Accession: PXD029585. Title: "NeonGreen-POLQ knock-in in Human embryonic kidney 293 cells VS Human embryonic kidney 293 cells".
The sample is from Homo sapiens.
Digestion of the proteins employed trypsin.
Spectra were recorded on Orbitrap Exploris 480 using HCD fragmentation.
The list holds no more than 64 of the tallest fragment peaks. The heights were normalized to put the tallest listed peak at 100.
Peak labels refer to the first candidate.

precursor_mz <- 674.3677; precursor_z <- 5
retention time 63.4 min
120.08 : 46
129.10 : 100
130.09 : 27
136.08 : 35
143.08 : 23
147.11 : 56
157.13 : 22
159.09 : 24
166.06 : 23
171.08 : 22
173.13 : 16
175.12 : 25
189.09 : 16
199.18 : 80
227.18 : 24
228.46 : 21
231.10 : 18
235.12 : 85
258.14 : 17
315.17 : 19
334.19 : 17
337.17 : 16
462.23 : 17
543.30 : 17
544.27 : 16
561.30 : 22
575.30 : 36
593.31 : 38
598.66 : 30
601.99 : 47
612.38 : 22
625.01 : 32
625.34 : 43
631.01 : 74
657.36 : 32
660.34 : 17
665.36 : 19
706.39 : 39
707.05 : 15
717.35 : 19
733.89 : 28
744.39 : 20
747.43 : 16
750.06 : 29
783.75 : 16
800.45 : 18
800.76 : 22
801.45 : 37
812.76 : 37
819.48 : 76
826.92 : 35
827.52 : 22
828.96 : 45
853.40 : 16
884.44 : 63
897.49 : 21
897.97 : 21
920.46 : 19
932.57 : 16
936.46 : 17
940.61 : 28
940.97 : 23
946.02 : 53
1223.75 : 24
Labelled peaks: 147.11 y1 +K, 827.52 y7, 940.61 y8 +I, 1223.75 y11 +PSV, 612.38 y11²⁺, 800.45 y15²⁺, 828.96 y16²⁺ +G, 897.49 y17²⁺ +H, 598.66 y17³⁺, 946.02 y18²⁺ +P, 631.01 y18³⁺, 707.05 y20³⁺ +LD, 750.06 y21³⁺ +E, 783.75 y22³⁺ +T, 812.76 y23³⁺ +S, 227.18 b2 +LI, 819.48 b8, 932.57 b9 +I, 625.34 b12²⁺ +STE, 129.10 y1-H2O, 130.09 y1-NH3, 258.14 y2-NH3, 801.45 b8-H2O, 199.18 a2, 171.08 int(TS-H2O), 189.09 int(TS), 231.10 int(TE), 235.12 int(PH), 334.19 int(PHV), 593.31 int(PHVTSA)
Suggested sequence: LIPHVTSAISTELDPHGMSASPSVISRPIVQK
Chance of being right: 90%
Close rivals: -
PTMs: none | Elemental formula: C148H247N41O46S | Monoisotopic mass: 3366.7970 Da | Mass error: +1.5 ppm | Matched intensity: 56% | Cleavages seen: 14 of 31 | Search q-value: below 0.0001 | Protein's organism: Homo sapiens | Precursor neutral mass: 3366.802 Da | Order not fixed by the main ion series: P3-A8, L13-D14, M18-S21, P22-V24, S26-Q31